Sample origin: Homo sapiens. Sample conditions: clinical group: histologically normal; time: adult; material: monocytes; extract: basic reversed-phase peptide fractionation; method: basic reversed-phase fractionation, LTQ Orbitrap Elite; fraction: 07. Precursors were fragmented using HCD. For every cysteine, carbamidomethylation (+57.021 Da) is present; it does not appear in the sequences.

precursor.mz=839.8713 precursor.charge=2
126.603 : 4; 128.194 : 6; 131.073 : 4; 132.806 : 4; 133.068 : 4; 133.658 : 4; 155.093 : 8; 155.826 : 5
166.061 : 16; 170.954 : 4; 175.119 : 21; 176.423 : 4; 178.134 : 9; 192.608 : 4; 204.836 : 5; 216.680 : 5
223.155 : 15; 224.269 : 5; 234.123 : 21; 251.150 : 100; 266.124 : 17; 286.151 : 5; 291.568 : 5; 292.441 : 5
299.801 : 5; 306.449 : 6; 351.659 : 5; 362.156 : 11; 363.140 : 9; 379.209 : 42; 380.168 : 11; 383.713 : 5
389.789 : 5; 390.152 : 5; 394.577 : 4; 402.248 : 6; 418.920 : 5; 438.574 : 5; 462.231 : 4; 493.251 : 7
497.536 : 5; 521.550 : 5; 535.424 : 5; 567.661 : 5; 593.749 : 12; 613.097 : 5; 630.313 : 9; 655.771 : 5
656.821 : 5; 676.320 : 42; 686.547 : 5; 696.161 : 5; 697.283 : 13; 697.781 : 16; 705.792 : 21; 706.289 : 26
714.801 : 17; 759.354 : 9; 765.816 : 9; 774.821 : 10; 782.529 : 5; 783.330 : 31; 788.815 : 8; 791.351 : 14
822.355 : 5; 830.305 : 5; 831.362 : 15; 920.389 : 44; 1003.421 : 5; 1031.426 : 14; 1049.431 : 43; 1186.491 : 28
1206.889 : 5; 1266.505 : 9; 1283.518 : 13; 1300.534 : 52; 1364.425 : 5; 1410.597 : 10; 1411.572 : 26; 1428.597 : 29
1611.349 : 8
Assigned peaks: 175.12 = y1; 402.25 = y3; 676.32 = y5; 791.35 = y6; 920.39 = y7; 1049.43 = y8; 1186.49 = y9; 593.75 = y9^2; 1300.53 = y10; 1428.60 = y11; 714.80 = y11^2; 783.33 = y12^2; 251.15 = b2; 379.21 = b3; 493.25 = b4; 630.31 = b5; 759.35 = b6; 1003.42 = b8; 286.15 = y2-17; 1031.43 = y8-18; 1283.52 = y10-17; 1411.57 = y11-17; 705.79 = y11-18^2; 706.29 = y11-17^2; 774.82 = y12-17^2; 223.16 = a2; 831.36 = precursor-17^2; 266.12 = HQ internal; 380.17 = HQN internal
Ranking:
  LHQNHEEDNCVQR, probability 99%
Mods: only the fixed ones; Chemical formula: C66H103N25O25S; Theoretical neutral mass: 1677.7278 Da; Error: +0.2 ppm; Matched intensity: 67%; Bond coverage: 10 of 12; Source protein: Transcription factor ETV6 (ETV6, P41212); Residues: 148-160; Taxon: Homo sapiens